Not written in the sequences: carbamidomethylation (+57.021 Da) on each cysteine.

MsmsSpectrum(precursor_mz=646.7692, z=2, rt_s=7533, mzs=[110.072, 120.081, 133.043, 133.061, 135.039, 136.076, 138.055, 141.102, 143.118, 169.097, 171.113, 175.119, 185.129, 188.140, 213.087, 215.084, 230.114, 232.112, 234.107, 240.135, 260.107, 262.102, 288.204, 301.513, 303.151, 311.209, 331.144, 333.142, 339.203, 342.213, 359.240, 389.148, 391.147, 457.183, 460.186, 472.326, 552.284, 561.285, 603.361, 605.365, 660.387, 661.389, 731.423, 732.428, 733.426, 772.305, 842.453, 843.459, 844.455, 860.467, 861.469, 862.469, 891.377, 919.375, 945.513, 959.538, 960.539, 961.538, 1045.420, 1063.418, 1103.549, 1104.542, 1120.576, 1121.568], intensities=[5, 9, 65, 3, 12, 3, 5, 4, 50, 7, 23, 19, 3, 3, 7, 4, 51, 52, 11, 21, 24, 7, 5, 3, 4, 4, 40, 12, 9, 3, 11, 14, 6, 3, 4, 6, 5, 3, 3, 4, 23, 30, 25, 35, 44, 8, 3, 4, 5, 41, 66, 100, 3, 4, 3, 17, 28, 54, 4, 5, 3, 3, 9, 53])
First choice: HGFDEWFGSPN
Certainty: 55%
Next best: none
Annotation:
110.072,imm(H)
120.081,imm(F)
133.061,y1
213.087,y2-NH3
230.114,y2
457.183,b4
460.186,b7 2+
772.305,b6
891.377,a7
919.375,b7
1045.420,b9-H2O
1063.418,b9

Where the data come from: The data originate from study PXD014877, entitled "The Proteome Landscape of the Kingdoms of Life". Experimental condition: organism: Gallus gallus; fraction: high-pH fraction 7. enzyme=trypsin. Instrument: Q Exactive (fragmentation by HCD).